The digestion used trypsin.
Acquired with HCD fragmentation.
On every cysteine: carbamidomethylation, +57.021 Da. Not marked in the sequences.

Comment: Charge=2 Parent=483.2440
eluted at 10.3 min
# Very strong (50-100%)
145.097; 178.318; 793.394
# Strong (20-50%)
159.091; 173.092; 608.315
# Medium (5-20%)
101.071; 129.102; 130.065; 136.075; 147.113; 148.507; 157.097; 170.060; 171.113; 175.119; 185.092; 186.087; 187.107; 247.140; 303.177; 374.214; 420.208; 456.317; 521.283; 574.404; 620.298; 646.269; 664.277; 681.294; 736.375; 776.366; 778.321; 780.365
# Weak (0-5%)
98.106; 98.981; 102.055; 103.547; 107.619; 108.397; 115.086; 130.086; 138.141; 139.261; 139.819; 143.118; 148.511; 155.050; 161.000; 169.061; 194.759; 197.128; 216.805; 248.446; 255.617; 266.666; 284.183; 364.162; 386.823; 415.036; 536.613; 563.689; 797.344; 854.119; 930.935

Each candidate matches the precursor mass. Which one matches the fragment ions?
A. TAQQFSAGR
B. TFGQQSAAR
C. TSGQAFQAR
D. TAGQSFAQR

D

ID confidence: secure, 99%
Explained peaks: {"imm(Q)": 101.071, "a2": 145.097, "b2": 173.092, "y1": 175.119, "y2": 303.177, "y3": 374.214, "y4": 521.283, "y5": 608.315, "y6": 736.375, "y7-NH3": 776.366, "y7": 793.394}